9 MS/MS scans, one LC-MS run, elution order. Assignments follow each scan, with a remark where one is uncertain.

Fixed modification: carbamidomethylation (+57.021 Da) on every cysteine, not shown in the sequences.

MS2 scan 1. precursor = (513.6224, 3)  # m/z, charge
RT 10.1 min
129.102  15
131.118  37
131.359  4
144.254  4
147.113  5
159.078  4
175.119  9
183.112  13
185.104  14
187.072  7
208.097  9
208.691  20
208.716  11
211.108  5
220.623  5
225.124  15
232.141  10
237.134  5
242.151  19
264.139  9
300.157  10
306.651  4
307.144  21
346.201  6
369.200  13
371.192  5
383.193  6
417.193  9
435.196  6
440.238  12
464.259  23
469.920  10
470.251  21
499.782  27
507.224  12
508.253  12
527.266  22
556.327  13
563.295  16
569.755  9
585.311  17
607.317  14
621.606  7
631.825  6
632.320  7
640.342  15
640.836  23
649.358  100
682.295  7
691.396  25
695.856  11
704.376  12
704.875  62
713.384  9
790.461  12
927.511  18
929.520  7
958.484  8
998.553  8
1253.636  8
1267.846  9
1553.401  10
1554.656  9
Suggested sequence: LQGEIAHVKKQCK
Match confidence: confident, 99%
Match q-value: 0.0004; Protein: Keratin, type II cytoskeletal 2 epidermal (KRT2, P35908)
Fragment ions: y1-H2O at 129.102, y1 at 147.113, int. GE-CO at 159.078, int. GE at 187.072, b2-NH3 at 225.124, int. HV at 237.134, b2 at 242.151, int. GEI at 300.157, y2 at 307.144, y5 2+ at 346.201, int. GEIA at 371.192, y3-H2O at 417.193, y3 at 435.196, y7 2+ at 464.259, y8 2+ at 499.782, y9 2+ at 556.327, y4 at 563.295, y11-H2O 2+ at 640.342, y11-NH3 2+ at 640.836, y11 2+ at 649.358, y5 at 691.396, y12-H2O 2+ at 704.376, y12-NH3 2+ at 704.875, y12 2+ at 713.384, y6 at 790.461, y7 at 927.511, y8 at 998.553

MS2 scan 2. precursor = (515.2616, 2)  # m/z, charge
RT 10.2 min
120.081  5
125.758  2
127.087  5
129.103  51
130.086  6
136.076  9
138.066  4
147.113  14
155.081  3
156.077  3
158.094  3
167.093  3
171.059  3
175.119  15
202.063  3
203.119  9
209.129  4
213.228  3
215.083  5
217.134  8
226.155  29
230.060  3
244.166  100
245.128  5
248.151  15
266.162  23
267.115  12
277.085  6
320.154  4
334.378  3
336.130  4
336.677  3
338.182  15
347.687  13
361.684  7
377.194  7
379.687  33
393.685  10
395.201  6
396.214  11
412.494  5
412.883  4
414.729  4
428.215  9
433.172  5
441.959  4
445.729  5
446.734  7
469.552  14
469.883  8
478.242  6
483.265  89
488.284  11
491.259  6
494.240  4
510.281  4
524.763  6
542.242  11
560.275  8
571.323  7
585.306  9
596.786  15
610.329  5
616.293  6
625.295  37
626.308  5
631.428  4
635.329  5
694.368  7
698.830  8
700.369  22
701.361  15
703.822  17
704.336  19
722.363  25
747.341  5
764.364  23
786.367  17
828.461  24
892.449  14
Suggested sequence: HKEM[Oxidation]PFPK
Match confidence: confident, 99%
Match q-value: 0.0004; Protein: Beta-casein (CSN2, P02666)
Fragment ions: immonium F at 120.081, y1-H2O at 129.103, y1-NH3 at 130.086, y1 at 147.113, y2-H2O at 226.155, y2 at 244.166, b2-H2O at 248.151, b2 at 266.162, b5 2+ at 320.154, b3-H2O at 377.194, b6 2+ at 393.685, b3 at 395.201, y7 2+ at 446.734, b4-CH4SO at 478.242, p-CH4SO 2+ at 483.265, y4 at 488.284, b4 at 542.242, y5-CH4SO at 571.323, y5 at 635.329, y6-CH4SO at 700.369, b6-CH4SO at 722.363, y6-NH3 at 747.341, y6 at 764.364, b6 at 786.367, y7-CH4SO at 828.461, y7 at 892.449

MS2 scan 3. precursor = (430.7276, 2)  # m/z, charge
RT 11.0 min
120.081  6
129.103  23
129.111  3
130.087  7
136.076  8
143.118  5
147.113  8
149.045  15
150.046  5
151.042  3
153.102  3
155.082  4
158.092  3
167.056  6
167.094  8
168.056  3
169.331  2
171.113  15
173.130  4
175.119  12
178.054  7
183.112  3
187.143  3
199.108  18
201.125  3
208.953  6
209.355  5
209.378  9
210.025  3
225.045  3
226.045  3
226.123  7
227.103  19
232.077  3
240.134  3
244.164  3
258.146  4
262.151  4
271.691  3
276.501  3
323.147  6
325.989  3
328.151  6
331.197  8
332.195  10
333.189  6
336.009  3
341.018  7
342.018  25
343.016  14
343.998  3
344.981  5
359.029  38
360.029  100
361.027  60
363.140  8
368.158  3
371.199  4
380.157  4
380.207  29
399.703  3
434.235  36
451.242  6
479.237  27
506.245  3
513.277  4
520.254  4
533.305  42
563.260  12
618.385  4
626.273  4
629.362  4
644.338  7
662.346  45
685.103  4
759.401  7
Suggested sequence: TPEVTASR
Match confidence: confident, 99%
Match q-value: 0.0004; Protein: Nascent polypeptide-associated complex subunit alpha, muscle-specific form (Naca, P70670)
Fragment ions: y1-NH3 at 158.092, a2 at 171.113, y1 at 175.119, b2 at 199.108, y2 at 262.151, b3 at 328.151, y3 at 333.189, y7-H2O 2+ at 371.199, y7 2+ at 380.207, y4 at 434.235, y5 at 533.305, y6-H2O at 644.338, y6 at 662.346, y7 at 759.401

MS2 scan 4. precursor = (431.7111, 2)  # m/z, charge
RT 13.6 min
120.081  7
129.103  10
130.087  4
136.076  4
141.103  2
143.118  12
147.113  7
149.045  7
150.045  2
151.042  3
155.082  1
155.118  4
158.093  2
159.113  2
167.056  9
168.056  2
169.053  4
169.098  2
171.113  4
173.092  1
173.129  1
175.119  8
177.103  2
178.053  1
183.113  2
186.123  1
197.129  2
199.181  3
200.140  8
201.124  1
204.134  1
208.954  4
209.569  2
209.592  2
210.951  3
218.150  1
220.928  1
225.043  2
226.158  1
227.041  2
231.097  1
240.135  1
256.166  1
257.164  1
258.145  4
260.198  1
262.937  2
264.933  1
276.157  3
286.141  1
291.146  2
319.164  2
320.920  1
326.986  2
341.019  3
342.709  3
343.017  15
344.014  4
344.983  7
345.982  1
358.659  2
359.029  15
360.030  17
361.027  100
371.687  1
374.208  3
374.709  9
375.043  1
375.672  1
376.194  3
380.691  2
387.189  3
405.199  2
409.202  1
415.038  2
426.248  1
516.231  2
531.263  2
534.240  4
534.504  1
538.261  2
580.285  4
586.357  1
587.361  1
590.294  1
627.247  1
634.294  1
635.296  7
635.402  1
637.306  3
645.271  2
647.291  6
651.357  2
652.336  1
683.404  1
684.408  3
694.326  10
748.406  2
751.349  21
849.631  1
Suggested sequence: KEEEEAK
Match confidence: possible, 55%
Close rivals: QLSEEEK (unlikely, 5%); something else (possible, 40%)
Fragment ions, taking the likeliest candidate: y1-H2O at 129.103, y1-NH3 at 130.087, y1 at 147.113, y2-H2O at 200.140, y2-NH3 at 201.124, y2 at 218.150, b2-H2O at 240.135, b2 at 258.145, b6 2+ at 358.659, b3 at 387.189, b4 at 516.231, b5 at 645.271

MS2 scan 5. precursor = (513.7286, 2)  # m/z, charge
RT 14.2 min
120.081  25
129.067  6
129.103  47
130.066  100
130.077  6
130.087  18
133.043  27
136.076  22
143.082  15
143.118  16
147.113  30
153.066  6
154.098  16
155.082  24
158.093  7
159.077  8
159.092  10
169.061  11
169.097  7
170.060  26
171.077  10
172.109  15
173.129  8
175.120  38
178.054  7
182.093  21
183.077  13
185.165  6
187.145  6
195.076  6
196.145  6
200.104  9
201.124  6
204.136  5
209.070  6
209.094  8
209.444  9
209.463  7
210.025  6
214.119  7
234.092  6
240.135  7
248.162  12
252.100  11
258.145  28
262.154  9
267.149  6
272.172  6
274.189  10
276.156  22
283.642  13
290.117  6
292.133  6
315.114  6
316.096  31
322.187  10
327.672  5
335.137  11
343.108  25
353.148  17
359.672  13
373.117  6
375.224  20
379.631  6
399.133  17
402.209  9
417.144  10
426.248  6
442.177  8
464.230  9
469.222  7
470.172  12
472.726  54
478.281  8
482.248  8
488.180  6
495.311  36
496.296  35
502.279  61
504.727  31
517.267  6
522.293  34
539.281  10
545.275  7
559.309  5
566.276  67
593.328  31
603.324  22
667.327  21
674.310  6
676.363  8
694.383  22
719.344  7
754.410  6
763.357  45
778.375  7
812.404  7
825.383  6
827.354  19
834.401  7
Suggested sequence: QACTPM[Oxidation]FR
Match confidence: confident, 99%
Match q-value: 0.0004; Protein: Serine hydroxymethyltransferase, mitochondrial (Shmt2, Q9CZN7)
Fragment ions: immonium F at 120.081, immonium C(cam) at 133.043, y1-NH3 at 158.093, a2 at 172.109, y1 at 175.120, b2-H2O at 182.093, b2-NH3 at 183.077, b2 at 200.104, y4 2+ at 283.642, y2 at 322.187, b3-NH3 at 343.108, y3 at 469.222, y4-CH4SO at 502.279, p-H2O 2+ at 504.727, y4 at 566.276, y5-CH4SO at 603.324, y5 at 667.327, y6-CH4SO at 763.357, y6 at 827.354

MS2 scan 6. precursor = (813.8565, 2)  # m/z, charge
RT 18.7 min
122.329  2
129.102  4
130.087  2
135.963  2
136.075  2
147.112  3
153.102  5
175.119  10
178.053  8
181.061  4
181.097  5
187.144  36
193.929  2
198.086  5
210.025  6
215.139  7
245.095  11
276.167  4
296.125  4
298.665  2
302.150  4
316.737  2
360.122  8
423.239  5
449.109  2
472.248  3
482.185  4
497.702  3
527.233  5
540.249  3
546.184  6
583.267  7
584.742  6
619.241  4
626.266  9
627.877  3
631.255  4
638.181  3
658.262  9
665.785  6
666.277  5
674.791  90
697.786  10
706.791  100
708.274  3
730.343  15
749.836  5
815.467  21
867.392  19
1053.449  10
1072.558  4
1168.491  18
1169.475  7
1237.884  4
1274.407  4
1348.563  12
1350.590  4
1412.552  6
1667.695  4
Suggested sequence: TIPM[Oxidation]DGEHFCFTR
Match confidence: confident, 99%
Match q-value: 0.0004; Protein: Aldehyde dehydrogenase X, mitochondrial (Aldh1b1, Q9CZS1)
Fragment ions: y1 at 175.119, a2 at 187.144, b2 at 215.139, int. PM[Oxidation] at 245.095, y2 at 276.167, int. PM[Oxidation]D at 360.122, y3 at 423.239, y8 2+ at 527.233, int. PM[Oxidation]DGE at 546.184, y4 at 583.267, y9 2+ at 584.742, y10-CH4SO 2+ at 626.266, y10 2+ at 658.262, y11-CH4SO 2+ at 674.791, y11-H2O 2+ at 697.786, y11 2+ at 706.791, y5 at 730.343, y6 at 867.392, y8 at 1053.449, y9 at 1168.491, y11 at 1412.552

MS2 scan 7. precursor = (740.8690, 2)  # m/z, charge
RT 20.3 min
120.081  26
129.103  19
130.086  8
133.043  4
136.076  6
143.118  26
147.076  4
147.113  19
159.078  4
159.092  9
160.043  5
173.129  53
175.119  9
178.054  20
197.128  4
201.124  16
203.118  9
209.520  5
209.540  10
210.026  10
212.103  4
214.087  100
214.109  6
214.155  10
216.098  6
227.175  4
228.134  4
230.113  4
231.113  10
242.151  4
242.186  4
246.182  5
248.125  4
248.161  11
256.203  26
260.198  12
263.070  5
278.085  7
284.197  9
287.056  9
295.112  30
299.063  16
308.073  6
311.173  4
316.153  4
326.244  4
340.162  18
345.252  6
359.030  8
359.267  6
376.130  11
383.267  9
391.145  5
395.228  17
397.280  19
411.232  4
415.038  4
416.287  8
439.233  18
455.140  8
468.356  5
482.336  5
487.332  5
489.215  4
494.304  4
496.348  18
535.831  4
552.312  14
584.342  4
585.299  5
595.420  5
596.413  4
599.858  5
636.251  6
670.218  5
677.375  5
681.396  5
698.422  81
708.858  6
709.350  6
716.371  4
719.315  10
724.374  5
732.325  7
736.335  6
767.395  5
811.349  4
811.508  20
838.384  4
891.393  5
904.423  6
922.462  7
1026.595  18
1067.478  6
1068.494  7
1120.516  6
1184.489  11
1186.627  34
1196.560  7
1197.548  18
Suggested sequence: FM[Oxidation]CSQLPNQVLK
Match confidence: confident, 99%
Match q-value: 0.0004; Protein: EH domain-containing protein 4 (Ehd4, Q9EQP2)
Fragment ions: immonium F at 120.081, y1-H2O at 129.103, y1-NH3 at 130.086, immonium C(cam) at 133.043, y1 at 147.113, b2-CH4SO at 231.113, y2-H2O at 242.186, y2 at 260.198, b2 at 295.112, int. PNQ at 340.162, y3 at 359.267, int. CSQ at 376.130, b3-CH4SO at 391.145, int. PNQV at 439.233, b3 at 455.140, y4 at 487.332, int. CSQL at 489.215, int. PNQVL at 552.312, y5-NH3 at 584.342, y10-NH3 2+ at 585.299, y6-NH3 at 681.396, y6 at 698.422, b6-CH4SO at 719.315, y7 at 811.508, y9 at 1026.595, y10 at 1186.627

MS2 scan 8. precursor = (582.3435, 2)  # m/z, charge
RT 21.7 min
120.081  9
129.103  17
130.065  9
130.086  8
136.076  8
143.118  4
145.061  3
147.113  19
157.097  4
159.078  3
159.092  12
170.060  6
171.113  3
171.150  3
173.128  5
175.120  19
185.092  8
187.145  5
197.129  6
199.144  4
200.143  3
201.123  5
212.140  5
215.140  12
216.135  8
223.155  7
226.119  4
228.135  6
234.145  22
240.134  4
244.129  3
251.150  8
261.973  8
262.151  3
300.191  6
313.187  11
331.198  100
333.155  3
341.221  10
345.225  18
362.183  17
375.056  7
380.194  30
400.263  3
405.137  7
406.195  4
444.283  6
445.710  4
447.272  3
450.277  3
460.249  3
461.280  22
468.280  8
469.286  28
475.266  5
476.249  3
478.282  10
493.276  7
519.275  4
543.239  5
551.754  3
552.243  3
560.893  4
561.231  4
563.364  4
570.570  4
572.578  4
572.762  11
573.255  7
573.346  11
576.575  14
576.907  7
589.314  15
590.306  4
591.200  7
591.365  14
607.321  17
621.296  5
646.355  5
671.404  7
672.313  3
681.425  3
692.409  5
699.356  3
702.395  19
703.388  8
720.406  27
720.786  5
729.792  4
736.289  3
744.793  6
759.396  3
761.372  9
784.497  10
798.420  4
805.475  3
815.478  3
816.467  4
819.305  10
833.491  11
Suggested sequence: ELHINLIPSK
Match confidence: confident, 99%
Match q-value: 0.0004; Protein: Heat shock protein HSP 90-alpha (Hsp90aa1, P07901)
Fragment ions: y1-H2O at 129.103, y1-NH3 at 130.086, y1 at 147.113, int. PS-CO at 157.097, int. PS at 185.092, a2 at 215.140, y2-H2O at 216.135, int. LH-CO at 223.155, int. IN at 228.135, y2 at 234.145, int. LH at 251.150, y3-H2O at 313.187, y3 at 331.198, int. INL at 341.221, b3-H2O at 362.183, b3 at 380.194, y4 at 444.283, y8 2+ at 461.280, b4-H2O at 475.266, b4 at 493.276, b5-H2O at 589.314, b5 at 607.321, y6 at 671.404, a6 at 692.409, b6-H2O at 702.395, b6 at 720.406, y7 at 784.497, b7-H2O at 815.478, b7-NH3 at 816.467, b7 at 833.491

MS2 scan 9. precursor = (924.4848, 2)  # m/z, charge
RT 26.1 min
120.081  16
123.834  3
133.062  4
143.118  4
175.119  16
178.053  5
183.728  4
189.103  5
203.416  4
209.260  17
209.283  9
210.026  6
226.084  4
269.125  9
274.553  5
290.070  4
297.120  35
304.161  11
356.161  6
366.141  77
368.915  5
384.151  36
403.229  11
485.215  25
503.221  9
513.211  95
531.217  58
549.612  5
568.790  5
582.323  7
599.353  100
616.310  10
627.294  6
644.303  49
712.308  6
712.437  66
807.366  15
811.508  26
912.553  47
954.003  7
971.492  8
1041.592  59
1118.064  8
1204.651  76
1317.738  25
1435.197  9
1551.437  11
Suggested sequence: [Gln->pyro-Glu]-QNASFLYETVLPVVER
Match confidence: confident, 99%
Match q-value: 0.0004; Protein: Exocyst complex component 8 (Exoc8, Q6PGF7)
Fragment ions: immonium F at 120.081, y1 at 175.119, b2 at 226.084, a3 at 269.125, b3 at 297.120, y2 at 304.161, b4-H2O at 366.141, b4 at 384.151, y3 at 403.229, a5 at 503.221, b5-H2O at 513.211, b5 at 531.217, y5-NH3 at 582.323, y5 at 599.353, a6 at 616.310, b6 at 644.303, y6 at 712.437, b7 at 807.366, y7 at 811.508, y8 at 912.553, y9 at 1041.592, y10 at 1204.651, y11 at 1317.738

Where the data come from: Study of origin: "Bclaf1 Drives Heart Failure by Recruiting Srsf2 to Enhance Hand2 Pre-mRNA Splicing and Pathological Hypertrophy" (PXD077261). The sample material stems from Mus musculus. Recorded for this sample: extract: gel band, in-gel tryptic digest. Proteins were cut into peptides with trypsin. These are HCD spectra acquired on Q Exactive.